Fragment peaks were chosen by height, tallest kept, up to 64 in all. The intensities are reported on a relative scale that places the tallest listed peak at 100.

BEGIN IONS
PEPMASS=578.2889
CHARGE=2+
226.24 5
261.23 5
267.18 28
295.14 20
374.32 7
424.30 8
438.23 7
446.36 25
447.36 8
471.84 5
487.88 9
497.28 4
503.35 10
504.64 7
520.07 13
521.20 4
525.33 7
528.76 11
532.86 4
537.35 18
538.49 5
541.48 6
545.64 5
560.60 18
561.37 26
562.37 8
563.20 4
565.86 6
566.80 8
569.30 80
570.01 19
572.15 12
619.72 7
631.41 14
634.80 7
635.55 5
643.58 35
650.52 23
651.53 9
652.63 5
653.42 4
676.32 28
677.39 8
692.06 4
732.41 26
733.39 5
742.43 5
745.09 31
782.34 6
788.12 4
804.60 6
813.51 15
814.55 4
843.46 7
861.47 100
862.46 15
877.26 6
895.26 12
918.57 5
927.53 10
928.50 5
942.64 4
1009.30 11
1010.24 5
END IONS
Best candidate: FFETQEINK [99%]
Mods: none
Precursor error: +2.1 ppm
Share of listed intensity explained: 41%
Bonds covered: 6 of 8
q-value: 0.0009
Precursor neutral mass: 1154.563 Da
Explained peaks:
- 861.47: y7+
- 569.30: p-H2O++
- 267.18: a2+
- 732.41: y6+
- 295.14: b2+
- 862.46: y7+ isotope
- 631.41: y5+
- 503.35: y4+
- 424.30: b3+
- 843.46: y7-H2O+
- 374.32: y3+
- 525.33: b4+
- 782.34: b6+
- 261.23: y2+
- 733.39: y6+ isotope
- 497.28: a4+

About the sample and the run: Species listed for the study: Bathymodiolus thermophilus and Bathymodiolus azoricus. The sample: material: gill tissue. Peptides were produced with trypsin as the protease. Fragment m/z values are accurate only to about 0.5.